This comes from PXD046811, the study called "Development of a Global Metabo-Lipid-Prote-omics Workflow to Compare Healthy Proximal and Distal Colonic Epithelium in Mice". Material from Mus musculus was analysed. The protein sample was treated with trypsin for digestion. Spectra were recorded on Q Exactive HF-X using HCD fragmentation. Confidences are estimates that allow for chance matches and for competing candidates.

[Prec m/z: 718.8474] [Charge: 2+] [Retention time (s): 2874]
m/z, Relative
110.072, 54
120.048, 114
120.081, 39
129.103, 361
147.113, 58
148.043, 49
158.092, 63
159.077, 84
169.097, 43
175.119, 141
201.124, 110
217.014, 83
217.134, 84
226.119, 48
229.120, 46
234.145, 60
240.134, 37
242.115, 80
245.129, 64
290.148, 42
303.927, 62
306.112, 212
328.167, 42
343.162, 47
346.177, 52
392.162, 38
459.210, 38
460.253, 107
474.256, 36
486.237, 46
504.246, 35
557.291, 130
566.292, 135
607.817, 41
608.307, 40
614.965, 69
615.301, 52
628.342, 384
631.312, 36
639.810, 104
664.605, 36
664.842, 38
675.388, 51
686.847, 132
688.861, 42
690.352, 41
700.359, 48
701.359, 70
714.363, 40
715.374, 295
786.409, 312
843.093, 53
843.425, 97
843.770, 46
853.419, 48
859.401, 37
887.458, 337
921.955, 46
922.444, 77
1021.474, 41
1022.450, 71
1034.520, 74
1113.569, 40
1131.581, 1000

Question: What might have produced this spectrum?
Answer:
1) SAM(+15.99)PFTASPAPSTR | firm

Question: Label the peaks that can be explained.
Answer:
1131.581  y(11)
628.342  y(6)
887.458  y(9)
786.409  y(8)
715.374  y(7)
306.112  b(3)
175.119  y(1)
566.292  y(11)^2
686.847  p-64^2
557.291  y(11)-18^2
460.253  y(4)
639.810  y(12)^2
217.134  int(PF-28)
159.077  b(2)
242.115  b(3)-64
1034.520  y(10)
245.129  int(PF)
158.092  y(1)-17
346.177  int(PFT)
486.237  b(5)-64
169.097  int(PA)
328.167  int(PFT-18)
1113.569  y(11)-18
120.081  imm(F)
392.162  int(M(+15.99)PF)
504.246  int(PFTAS)